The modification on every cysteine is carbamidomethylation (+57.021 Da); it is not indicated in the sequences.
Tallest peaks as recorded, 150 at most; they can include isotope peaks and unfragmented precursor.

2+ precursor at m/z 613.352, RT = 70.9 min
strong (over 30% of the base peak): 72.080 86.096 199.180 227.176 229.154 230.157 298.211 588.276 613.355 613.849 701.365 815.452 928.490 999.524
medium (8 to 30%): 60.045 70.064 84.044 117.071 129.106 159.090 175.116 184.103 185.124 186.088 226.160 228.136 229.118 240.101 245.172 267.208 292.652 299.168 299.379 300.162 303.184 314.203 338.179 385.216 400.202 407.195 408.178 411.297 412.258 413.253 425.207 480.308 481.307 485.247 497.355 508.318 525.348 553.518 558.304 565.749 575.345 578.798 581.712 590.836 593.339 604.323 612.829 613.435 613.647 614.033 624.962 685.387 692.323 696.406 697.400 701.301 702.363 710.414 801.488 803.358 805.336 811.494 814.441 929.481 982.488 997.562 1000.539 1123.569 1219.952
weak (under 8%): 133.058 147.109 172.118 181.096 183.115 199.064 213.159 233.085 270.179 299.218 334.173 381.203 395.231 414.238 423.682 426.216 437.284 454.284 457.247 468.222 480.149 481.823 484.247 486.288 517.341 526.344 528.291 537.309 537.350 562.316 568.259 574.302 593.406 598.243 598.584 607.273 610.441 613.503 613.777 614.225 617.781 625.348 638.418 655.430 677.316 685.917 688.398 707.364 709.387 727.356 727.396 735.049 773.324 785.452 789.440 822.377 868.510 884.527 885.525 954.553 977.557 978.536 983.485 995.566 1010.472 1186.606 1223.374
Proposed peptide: LLANILYSYR
Confidence: near certain
Elemental formula: C58H92N14O15
Bonds covered: 8 of 9
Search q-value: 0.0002
Source protein: Proteasome subunit beta (L484_005460, W9S0E7)
Protein positions: 137-146
Residues whose order the peaks leave open: none
Assignments: imm. S (60.045), imm. L/I (86.096), y(1) (175.116), a(2) (199.180), b(2) (227.176), b(3) (298.211), int. LAN (299.168), y(2) (338.179), b(4)-17 (395.231), b(4) (412.258), y(3) (425.207), b(5)-17 (508.318), b(5) (525.348), y(4) (588.276), b(6) (638.418), y(5) (701.365), y(5) iso1 (702.363), b(7) (801.488), y(6) (814.441), y(7) (928.490), y(8)-17 (982.488), y(8)-17 iso1 (983.485), y(8) (999.524)

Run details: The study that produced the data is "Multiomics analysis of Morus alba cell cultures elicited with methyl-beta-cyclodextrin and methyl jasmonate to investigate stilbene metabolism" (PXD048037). This sample is of Morus alba origin. Experimental condition: material: suspension culture cells; extract: total protein, phenol extraction, tryptic digest; treatment: control (unelicited); time: 24 h. Digestion was done with trypsin. Measured on 6550 iFunnel Q-TOF LC/MS (CID).